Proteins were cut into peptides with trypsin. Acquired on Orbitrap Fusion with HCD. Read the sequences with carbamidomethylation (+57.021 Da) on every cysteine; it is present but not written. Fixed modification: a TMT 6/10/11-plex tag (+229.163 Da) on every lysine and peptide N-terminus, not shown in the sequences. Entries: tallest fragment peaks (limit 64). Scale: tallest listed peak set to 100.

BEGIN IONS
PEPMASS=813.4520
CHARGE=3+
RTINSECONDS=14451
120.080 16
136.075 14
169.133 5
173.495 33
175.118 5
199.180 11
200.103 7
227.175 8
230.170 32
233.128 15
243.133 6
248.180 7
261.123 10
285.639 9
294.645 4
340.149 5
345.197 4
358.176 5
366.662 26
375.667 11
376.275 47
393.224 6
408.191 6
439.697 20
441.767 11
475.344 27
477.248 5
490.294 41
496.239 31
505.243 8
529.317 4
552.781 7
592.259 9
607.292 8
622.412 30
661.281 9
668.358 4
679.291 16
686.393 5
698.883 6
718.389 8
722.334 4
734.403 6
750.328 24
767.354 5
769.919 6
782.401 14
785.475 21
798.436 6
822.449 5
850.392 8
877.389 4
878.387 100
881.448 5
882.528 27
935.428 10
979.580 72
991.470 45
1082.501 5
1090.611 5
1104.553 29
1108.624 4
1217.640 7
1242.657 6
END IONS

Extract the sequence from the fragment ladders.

Taking the precursor at m/z 813.4520 with its charge of 3+, we get a neutral mass of 2437.334 Da.

y series from the C-terminal end, starting value H2O + H+ (19.018):
y1 376.275: +357.257 = K(+229.16)
y2 475.344: +99.069 = V
y3 622.412: +147.068 = F
y4 785.475: +163.063 = Y
y5 882.528: +97.053 = P
y6 979.580: +97.052 = P
y7 1108.624: +129.044 = E
Subtracting the last y ion from MH+: 1329.72 = a gap, left open

b ions: N-terminus first, starting mass one proton (1.007):
b1 345.197: +344.190 = D with the terminal +229.16
b3 592.259: +247.062 = possibly C(+57.02) + S
b4 679.291: +87.032 = S
b5 750.328: +71.037 = A
b6 878.387: +128.059 = Q
b7 991.470: +113.083 = L/I
b8 1104.553: +113.083 = L/I
b9 1217.640: +113.087 = L/I

Between the cleavages of b 1217.640 and y 1108.624, by the precursor mass: 113.08 = L/I

Together the steps give D[gap 247.062]SAQLLLLEPPYFVK, with each open stretch written as its mass. L is written for L/I.

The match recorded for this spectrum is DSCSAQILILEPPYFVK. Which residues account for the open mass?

SC[+57.0215] accounts for the 247.062 gap (calc. 247.063).
Whole peptide: calculated 2437.333 Da, measured 2437.334.

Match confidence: very strong, 99%
Peak assignments: y1 376.275; y2 475.344; y3 622.412; y4 785.475; y5 882.528; y5(2+) 441.767; y6 979.580; y6(2+) 490.294; y7 1108.624; b1 345.197; b3 592.259; b4 679.291; b5 750.328; b6 878.387; b7 991.470; b8 1104.553; b9 1217.640; y7-18 1090.611; b4-18 661.281; a5 722.334; a6 850.392; internal-IL-28 199.180; internal-AQ 200.103; internal-IL 227.175; internal-PY-28 233.128; internal-LE 243.133; internal-PY 261.123; internal-PPY 358.176; internal-PYF 408.191; internal-PPYF 505.243; imm(F) 120.080; imm(Y) 136.075; tag ion 230.170